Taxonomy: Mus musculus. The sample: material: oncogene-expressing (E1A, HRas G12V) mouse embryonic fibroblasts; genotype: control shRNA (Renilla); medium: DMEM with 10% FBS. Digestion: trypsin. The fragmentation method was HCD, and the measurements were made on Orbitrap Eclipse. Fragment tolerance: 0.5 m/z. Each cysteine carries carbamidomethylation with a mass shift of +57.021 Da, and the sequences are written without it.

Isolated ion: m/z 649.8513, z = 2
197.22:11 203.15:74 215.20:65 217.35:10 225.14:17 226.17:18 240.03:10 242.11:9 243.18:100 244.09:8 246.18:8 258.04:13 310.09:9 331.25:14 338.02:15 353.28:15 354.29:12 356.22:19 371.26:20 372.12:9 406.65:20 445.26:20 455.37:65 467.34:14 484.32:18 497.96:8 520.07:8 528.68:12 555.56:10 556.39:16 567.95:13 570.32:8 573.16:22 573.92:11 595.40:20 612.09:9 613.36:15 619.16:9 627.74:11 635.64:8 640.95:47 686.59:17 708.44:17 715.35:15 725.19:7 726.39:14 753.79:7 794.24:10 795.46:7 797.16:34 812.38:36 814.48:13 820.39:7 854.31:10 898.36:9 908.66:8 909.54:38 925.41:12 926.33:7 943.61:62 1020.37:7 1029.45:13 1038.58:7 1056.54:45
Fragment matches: 203.15 -> y2 +PS; 331.25 -> y3 +K; 445.26 -> y4 +N; 814.48 -> y7 +QLQ; 943.61 -> y8 +E; 1056.54 -> y9 +I; 243.18 -> b2 +EL; 356.22 -> b3 +I; 613.36 -> b5 +EQ; 726.39 -> b6 +L; 1038.58 -> y9-H2O; 520.07 -> y9-H2O^2+; 225.14 -> b2-H2O; 467.34 -> b4-H2O; 595.40 -> b5-H2O; 708.44 -> b6-H2O; 215.20 -> a2; 640.95 -> p-H2O^2+
Leading candidate: ELIEQLQNKPS (99%)
Explained intensity: 47% | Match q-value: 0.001 | Taxon: Mus musculus | Neutral mass: 1297.688 Da | Order not fixed by the main ion series: E1-L2, P10-S11